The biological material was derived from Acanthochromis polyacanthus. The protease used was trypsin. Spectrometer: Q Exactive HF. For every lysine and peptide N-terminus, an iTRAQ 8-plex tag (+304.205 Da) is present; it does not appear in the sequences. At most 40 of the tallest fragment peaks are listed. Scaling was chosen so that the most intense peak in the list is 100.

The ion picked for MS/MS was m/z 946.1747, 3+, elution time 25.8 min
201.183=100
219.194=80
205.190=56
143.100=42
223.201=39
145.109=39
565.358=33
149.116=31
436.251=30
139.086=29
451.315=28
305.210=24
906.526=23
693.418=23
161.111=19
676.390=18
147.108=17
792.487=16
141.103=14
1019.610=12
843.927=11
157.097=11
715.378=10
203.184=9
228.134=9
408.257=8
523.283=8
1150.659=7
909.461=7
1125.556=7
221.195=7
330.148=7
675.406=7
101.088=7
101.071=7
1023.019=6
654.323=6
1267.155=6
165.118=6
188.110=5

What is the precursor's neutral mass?
The m/z less the proton mass (1.00728), all multiplied by 3, is 2835.502 Da.

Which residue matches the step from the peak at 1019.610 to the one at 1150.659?
The step is 131.049; methionine (M) has residue mass 131.040 and matches it.

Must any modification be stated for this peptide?
The answer is no.

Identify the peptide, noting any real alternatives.
MSMKEVDEQMLNVQNK
Posterior probability: 99%

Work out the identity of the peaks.
  101.071 imm. Q
  305.210 intact tag
  408.257 a1
  436.251 b1
  451.315 y1
  523.283 b2
  565.358 y2
  654.323 b3
  675.406 y3-H2O
  676.390 y3-NH3
  693.418 y3
  715.378 b7^2+
  792.487 y4
  843.927 b9^2+
  906.526 y5
  909.461 b10^2+
  1019.610 y6
  1023.019 b12^2+
  1150.659 y7

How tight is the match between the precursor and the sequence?
The error is -1.3 ppm relative to the theoretical m/z of 946.1760.

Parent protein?
Tubulin beta chain (A0A3Q1GG69), residues 321 to 336 (not unique: other genes encoding it, 4).

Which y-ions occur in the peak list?
y1, y2, y3, y4, y5, y6 and y7.

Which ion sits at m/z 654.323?
That's b3 at m/z 654.323, in other words the first 3 residues (MSM), charge 1+.